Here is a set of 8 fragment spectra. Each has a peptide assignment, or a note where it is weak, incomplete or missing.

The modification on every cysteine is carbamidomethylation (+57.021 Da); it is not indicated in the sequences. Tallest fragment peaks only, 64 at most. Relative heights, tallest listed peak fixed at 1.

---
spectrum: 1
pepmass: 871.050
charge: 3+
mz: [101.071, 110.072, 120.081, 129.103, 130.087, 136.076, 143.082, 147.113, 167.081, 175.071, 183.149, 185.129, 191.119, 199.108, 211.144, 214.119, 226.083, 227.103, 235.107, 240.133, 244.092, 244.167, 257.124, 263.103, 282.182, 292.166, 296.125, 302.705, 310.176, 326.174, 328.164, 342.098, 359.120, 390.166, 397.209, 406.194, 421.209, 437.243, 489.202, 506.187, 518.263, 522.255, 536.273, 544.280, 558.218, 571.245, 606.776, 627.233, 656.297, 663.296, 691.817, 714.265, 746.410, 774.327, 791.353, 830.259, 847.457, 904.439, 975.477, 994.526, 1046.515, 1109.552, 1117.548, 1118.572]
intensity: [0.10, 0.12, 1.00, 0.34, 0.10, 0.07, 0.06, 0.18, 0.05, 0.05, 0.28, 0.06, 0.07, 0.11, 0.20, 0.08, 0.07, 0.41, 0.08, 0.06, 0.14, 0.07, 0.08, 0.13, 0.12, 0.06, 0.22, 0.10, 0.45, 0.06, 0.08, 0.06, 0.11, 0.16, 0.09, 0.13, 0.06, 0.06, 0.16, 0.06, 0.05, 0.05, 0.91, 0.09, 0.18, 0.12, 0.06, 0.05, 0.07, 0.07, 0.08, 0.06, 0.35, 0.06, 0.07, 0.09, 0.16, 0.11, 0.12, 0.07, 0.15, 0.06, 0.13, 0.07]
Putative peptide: SSS[+79.9663]PEFDPLAFDQDFTPLPEYK at M+1 (confidence 85%) or something unlisted (confidence 15%)
Mods: phosphorylation on S3
Taxon: Neurospora crassa
Precursor neutral mass: 2610.128 Da (M+1 peak)
Labelled peaks:
| m/z | ion |
|---|---|
| 101.071 | immonium Q |
| 120.081 | immonium F |
| 129.103 | y1-H2O |
| 130.087 | y1-NH3 |
| 136.076 | immonium Y |
| 147.113 | y1 |
| 175.071 | b2 |
| 183.149 | int PL-CO |
| 185.129 | int LA |
| 199.108 | int TP |
| 211.144 | int PL |
| 227.103 | int PE |
| 235.107 | int FD-CO |
| 244.092 | b3-H3PO4 |
| 263.103 | int FD |
| 282.182 | int PLA |
| 292.166 | y2-H2O |
| 310.176 | y2 |
| 326.174 | int DPL |
| 359.120 | int DQD |
| 390.166 | int PEY |
| 397.209 | int DPLA |
| 421.209 | y3-H2O |
| 437.243 | int PLPE |
| 489.202 | int PEFD |
| 506.187 | int FDQD |
| 518.263 | y4-H2O |
| 536.273 | y4 |
| 544.280 | int PLAFD |
| 746.410 | y6 |
| 830.259 | b7 |
| 847.457 | y7 |
| 994.526 | y8 |
| 1109.552 | y9 |

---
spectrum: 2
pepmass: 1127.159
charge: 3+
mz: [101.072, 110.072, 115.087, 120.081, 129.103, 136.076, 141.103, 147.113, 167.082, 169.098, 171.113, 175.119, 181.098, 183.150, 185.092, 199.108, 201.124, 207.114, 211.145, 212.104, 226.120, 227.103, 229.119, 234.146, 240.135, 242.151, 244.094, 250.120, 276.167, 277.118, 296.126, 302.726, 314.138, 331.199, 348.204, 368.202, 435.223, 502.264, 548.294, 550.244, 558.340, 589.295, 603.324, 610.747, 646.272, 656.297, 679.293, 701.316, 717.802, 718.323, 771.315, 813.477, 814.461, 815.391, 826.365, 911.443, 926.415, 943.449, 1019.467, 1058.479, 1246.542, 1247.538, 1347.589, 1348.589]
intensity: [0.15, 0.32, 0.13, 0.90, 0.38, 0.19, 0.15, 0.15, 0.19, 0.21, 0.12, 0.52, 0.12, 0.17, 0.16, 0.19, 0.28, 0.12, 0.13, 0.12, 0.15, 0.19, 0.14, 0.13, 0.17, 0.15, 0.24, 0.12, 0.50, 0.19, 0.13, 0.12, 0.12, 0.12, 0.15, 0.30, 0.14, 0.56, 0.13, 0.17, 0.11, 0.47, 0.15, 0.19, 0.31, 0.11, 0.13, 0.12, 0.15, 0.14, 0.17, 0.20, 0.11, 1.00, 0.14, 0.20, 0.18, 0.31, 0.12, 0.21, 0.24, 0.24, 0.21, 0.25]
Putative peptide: RAAS[+79.9663]PTPSENEVDIAGALFNNDSDFEDNSSK at M+2 (confidence 75%) or RAASPT[+79.9663]PSENEVDIAGALFNNDSDFEDNSSK at M+2 (confidence 5%) or something unlisted (confidence 20%)
Precursor neutral mass: 3378.455 Da (M+2 peak)
Labelled peaks (best match):
| m/z | ion |
|---|---|
| 120.081 | immonium F |
| 129.103 | y1-H2O |
| 147.113 | y1 |
| 234.146 | y2 |
| 242.151 | int IAG |
| 296.126 | int PSE-H2O |
| 314.138 | int PSE |
| 368.202 | b4-H3PO4 |
| 435.223 | y4 |
| 550.244 | y5 |
| 610.747 | b11 2+ |
| 646.272 | b6-H2O |
| 679.293 | y6 |
| 717.802 | b13 2+ |
| 826.365 | y7 |
| 1348.589 | y25-H2O 2+ |

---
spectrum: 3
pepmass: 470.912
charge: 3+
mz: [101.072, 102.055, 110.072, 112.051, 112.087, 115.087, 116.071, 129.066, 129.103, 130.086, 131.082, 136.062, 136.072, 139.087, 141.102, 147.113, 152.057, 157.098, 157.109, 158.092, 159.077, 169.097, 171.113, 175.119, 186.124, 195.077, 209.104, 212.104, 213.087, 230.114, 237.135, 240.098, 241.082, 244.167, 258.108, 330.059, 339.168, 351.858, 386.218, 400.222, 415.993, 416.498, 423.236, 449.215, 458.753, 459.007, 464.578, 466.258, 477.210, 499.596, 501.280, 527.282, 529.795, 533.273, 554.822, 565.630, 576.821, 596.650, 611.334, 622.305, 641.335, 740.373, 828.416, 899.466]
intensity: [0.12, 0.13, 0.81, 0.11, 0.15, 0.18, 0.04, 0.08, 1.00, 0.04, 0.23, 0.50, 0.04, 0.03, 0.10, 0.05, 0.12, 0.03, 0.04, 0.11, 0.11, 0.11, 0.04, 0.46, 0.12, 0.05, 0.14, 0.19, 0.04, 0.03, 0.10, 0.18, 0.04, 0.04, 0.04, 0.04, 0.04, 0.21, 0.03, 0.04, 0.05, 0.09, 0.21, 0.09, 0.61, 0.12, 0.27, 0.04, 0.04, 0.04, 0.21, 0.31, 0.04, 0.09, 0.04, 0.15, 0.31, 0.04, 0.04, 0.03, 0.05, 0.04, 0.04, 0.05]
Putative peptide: QEVHATSRPQTR at M+1 (confidence 99%)
Mods: none
Taxon: Neurospora crassa
Precursor neutral mass: 1409.714 Da (M+1 peak)
Labelled peaks:
| m/z | ion |
|---|---|
| 101.072 | a1 |
| 102.055 | immonium E |
| 110.072 | immonium H |
| 112.087 | immonium R-NH3 |
| 157.109 | y1-H2O |
| 158.092 | y1-NH3 |
| 175.119 | y1 |
| 209.104 | int HA |
| 230.114 | a2 |
| 237.135 | int VH |
| 240.098 | b2-H2O |
| 241.082 | b2-NH3 |
| 258.108 | b2 |
| 339.168 | b3-H2O |
| 351.858 | y9 3+ |
| 386.218 | y3-H2O |
| 423.236 | y7 2+ |
| 458.753 | y8 2+ |
| 464.578 | precursor-H2O 3+ |
| 477.210 | b4-NH3 |
| 501.280 | y4 |
| 527.282 | y9 2+ |
| 576.821 | y10 2+ |
| 641.335 | y11 2+ |
| 899.466 | y8-NH3 |

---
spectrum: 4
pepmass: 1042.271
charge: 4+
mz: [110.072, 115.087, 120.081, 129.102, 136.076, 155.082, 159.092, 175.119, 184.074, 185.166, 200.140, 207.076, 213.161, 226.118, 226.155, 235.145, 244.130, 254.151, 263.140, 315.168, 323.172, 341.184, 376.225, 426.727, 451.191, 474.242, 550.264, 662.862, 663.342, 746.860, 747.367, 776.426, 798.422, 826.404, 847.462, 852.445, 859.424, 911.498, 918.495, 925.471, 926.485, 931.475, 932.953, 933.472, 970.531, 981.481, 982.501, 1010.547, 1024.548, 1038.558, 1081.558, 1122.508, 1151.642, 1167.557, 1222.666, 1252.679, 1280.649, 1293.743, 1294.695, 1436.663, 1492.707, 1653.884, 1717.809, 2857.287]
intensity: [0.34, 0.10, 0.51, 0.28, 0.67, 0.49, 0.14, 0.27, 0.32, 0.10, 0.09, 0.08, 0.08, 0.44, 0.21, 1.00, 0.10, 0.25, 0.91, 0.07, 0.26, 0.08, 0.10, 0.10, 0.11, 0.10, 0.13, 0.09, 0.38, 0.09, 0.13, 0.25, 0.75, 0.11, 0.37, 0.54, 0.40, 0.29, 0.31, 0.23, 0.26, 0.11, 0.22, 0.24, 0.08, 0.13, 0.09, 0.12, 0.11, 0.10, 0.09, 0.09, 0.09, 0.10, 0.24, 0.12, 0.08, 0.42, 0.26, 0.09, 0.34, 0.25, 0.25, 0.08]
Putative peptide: YVIPTDHVLLAAPGVSATDESYFPQPDLWEPHRWEK at M+2 (confidence 90%)
Mods: none
Taxon: Neurospora crassa
Precursor neutral mass: 4165.055 Da (M+2 peak)
Labelled peaks:
| m/z | ion |
|---|---|
| 110.072 | immonium H |
| 120.081 | immonium F |
| 129.102 | y1-H2O |
| 136.076 | immonium Y |
| 155.082 | int PG |
| 159.092 | immonium W |
| 226.118 | int PQ |
| 235.145 | a2 |
| 244.130 | int GVS |
| 254.151 | int PGV |
| 263.140 | b2 |
| 323.172 | int PQP |
| 376.225 | b3 |
| 426.727 | y6 2+ |
| 451.191 | int PTDH |
| 663.342 | int PTDHVL |
| 746.860 | y11 2+ |
| 747.367 | y11 2+ iso1 |
| 826.404 | b7 |
| 852.445 | y6 |
| 859.424 | y13 2+ |
| 925.471 | b8 |
| 932.953 | y14 2+ |
| 981.481 | y7 |
| 1038.558 | b9 |
| 1122.508 | y17 2+ |
| 1151.642 | b10 |
| 1167.557 | y8 |
| 1222.666 | b11 |
| 1280.649 | y9 |
| 1293.743 | b12 |
| 1492.707 | y11 |
| 1717.809 | y13 |

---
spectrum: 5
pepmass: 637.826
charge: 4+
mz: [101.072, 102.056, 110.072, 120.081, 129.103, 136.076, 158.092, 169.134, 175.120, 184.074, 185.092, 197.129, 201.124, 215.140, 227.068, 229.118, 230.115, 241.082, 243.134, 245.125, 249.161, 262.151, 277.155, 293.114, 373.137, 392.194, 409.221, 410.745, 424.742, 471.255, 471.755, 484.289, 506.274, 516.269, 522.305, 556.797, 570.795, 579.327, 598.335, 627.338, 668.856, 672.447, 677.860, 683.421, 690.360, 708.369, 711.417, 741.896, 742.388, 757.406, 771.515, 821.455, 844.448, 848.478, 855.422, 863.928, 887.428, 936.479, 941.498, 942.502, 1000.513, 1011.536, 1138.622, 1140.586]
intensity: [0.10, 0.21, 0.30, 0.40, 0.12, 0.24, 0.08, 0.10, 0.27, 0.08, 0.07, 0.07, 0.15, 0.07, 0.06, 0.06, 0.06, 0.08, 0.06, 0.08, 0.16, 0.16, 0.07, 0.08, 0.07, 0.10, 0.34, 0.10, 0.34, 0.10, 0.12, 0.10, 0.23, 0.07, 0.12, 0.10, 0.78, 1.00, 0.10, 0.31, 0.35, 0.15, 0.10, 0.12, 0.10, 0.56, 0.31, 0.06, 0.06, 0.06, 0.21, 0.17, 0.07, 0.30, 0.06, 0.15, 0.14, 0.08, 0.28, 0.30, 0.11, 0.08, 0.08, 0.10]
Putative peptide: IRVDNIHYELTQEDLEGLFSR at M+1 (confidence 99%)
Mods: none
Taxon: Neurospora crassa
Precursor neutral mass: 2547.275 Da (M+1 peak)
Labelled peaks:
| m/z | ion |
|---|---|
| 101.072 | immonium Q |
| 102.056 | immonium E |
| 110.072 | immonium H |
| 120.081 | immonium F |
| 136.076 | immonium Y |
| 158.092 | y1-NH3 |
| 175.120 | y1 |
| 197.129 | int LT-H2O |
| 201.124 | int DL-CO |
| 215.140 | int LT |
| 229.118 | int DL |
| 230.115 | int TQ |
| 243.134 | int EL |
| 245.125 | y2-NH3 |
| 262.151 | y2 |
| 293.114 | int YE |
| 373.137 | int QED |
| 392.194 | y3-NH3 |
| 409.221 | y3 |
| 424.742 | b7 2+ |
| 484.289 | b4 |
| 506.274 | b8 2+ |
| 522.305 | y4 |
| 570.795 | b9 2+ |
| 579.327 | y5 |
| 598.335 | b5 |
| 627.338 | b10 2+ |
| 668.856 | b11-H2O 2+ |
| 677.860 | b11 2+ |
| 683.421 | a6 |
| 690.360 | y6-H2O |
| 708.369 | y6 |
| 711.417 | b6 |
| 741.896 | b12 2+ |
| 821.455 | y7 |
| 848.478 | b7 |
| 855.422 | b14-NH3 2+ |
| 863.928 | b14 2+ |
| 936.479 | y8 |
| 1011.536 | b8 |
| 1140.586 | b9 |

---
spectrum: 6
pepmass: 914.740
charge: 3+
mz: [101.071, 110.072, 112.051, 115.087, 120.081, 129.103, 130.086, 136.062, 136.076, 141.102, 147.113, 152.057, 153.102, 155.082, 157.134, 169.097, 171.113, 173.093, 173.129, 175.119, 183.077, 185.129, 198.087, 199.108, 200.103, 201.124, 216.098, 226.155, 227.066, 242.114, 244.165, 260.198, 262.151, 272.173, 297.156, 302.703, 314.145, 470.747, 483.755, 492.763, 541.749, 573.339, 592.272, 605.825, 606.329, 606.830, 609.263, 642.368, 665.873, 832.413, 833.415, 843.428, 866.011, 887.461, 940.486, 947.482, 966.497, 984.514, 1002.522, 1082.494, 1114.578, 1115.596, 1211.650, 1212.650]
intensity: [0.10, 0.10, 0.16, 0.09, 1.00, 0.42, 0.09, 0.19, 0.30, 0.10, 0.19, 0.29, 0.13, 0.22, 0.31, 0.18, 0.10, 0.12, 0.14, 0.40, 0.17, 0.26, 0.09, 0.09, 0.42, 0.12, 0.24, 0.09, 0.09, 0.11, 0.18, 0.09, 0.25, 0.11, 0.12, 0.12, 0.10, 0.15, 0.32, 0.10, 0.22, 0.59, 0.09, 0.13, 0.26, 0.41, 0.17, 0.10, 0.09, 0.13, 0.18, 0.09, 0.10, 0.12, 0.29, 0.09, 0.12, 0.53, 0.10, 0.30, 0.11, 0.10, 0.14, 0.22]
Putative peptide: AQNTGTSTGSFGSGSFATPGSTS[+79.9663]PTLSR at M+1 (confidence 80%) or something unlisted (confidence 20%)
Precursor neutral mass: 2741.198 Da (M+1 peak)
Labelled peaks:
| m/z | ion |
|---|---|
| 101.071 | immonium Q |
| 120.081 | immonium F |
| 175.119 | y1 |
| 183.077 | b2-NH3 |
| 200.103 | b2 |
| 242.114 | int PGS |
| 262.151 | y2 |
| 314.145 | b3 |
| 492.763 | y10-H3PO4 2+ |
| 541.749 | y10 2+ |
| 573.339 | y5 |
| 592.272 | y11 2+ |
| 887.461 | y9-H3PO4 |
| 984.514 | y10-H3PO4 |
| 1082.494 | y10 |

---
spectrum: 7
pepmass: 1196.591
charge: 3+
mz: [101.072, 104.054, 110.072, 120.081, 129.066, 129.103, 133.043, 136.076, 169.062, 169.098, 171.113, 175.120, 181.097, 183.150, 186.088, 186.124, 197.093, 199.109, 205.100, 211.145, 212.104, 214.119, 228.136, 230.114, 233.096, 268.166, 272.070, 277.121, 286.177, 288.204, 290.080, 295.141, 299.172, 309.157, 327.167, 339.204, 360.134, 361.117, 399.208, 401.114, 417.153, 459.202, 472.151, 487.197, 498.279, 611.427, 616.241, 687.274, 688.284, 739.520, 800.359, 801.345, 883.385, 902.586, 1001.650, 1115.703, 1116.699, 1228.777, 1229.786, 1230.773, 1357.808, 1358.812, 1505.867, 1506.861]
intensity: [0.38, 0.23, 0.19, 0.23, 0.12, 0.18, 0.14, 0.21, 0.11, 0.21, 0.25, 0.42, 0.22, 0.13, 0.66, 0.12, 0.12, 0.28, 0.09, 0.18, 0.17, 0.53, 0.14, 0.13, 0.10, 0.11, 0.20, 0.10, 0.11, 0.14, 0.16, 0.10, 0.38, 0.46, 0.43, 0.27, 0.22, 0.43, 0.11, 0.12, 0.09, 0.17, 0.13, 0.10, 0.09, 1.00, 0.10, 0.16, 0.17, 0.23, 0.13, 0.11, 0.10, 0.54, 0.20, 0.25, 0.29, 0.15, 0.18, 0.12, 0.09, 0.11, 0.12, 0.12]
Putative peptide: GQLAPIQVYQYYNDLVNYDYEAHFALVHSR at M+1 (confidence 40%) or something unlisted (confidence 60%)
Precursor neutral mass: 3586.751 Da (M+1 peak)
Labelled peaks:
| m/z | ion |
|---|---|
| 101.072 | immonium Q |
| 110.072 | immonium H |
| 120.081 | immonium F |
| 136.076 | immonium Y |
| 169.062 | b2-NH3 |
| 175.120 | y1 |
| 186.088 | b2 |
| 299.172 | b3 |
| 399.208 | y3 |
| 498.279 | y4 |

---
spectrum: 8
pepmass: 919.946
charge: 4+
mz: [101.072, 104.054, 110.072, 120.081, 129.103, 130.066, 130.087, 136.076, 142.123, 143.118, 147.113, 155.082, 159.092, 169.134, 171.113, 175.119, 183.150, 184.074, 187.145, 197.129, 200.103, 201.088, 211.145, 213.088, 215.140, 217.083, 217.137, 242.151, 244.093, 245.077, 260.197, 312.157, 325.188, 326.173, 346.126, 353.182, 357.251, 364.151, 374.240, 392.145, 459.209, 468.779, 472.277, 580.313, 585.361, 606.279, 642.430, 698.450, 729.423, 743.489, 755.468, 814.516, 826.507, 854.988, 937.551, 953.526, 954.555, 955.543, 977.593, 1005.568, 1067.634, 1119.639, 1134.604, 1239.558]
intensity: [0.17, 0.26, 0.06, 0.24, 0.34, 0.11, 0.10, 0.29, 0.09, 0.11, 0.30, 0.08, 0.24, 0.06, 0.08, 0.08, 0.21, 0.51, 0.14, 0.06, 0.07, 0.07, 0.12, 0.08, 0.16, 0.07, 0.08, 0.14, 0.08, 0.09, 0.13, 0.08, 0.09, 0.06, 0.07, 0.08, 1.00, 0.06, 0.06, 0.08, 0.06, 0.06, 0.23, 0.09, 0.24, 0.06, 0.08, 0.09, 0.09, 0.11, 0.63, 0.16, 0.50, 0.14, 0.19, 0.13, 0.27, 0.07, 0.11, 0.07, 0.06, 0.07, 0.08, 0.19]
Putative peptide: LTDEFANDFNKGFDSAKAEYVDMIQAGILDPLK at M+1 (confidence 50%) or LTDEFAN[+0.9840]DFNKGFDSAKAEYVDMIQAGILDPLK (confidence 10%) or LTDEFANDFN[+0.9840]KGFDSAKAEYVDMIQAGILDPLK (confidence 10%) or LTDEFANDFNKGFDSAKAEYVDMIQ[+0.9840]AGILDPLK (confidence 5%) or something unlisted (confidence 25%)
Precursor neutral mass: 3675.755 Da (M+1 peak)
Labelled peaks (best match):
| m/z | ion |
|---|---|
| 101.072 | immonium Q |
| 104.054 | immonium M |
| 120.081 | immonium F |
| 129.103 | y1-H2O |
| 130.087 | y1-NH3 |
| 136.076 | immonium Y |
| 143.118 | int GI-CO |
| 147.113 | y1 |
| 171.113 | int GI |
| 183.150 | int PL-CO |
| 187.145 | a2 |
| 197.129 | b2-H2O |
| 200.103 | int QA |
| 201.088 | int AE |
| 211.145 | int PL |
| 213.088 | int DP |
| 215.140 | b2 |
| 217.083 | int TD |
| 242.151 | int IQ |
| 245.077 | int DE |
| 260.197 | y2 |
| 312.157 | b3-H2O |
| 326.173 | int LDP |
| 346.126 | int TDE |
| 357.251 | y3 |
| 364.151 | int AEY |
| 392.145 | int DEF |
| 459.209 | b4 |
| 468.779 | y9-H2O 2+ |
| 472.277 | y4 |
| 585.361 | y5 |
| 606.279 | b5 |
| 698.450 | y6 |
| 755.468 | y7 |
| 826.507 | y8 |
| 954.555 | y9 |
| 1067.634 | y10 |
| 1239.558 | b22 2+ |

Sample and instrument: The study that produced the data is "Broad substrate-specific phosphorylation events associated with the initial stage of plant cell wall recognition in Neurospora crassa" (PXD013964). The sample was taken from Neurospora crassa. Digestion: trypsin. Which instrument? Q Exactive.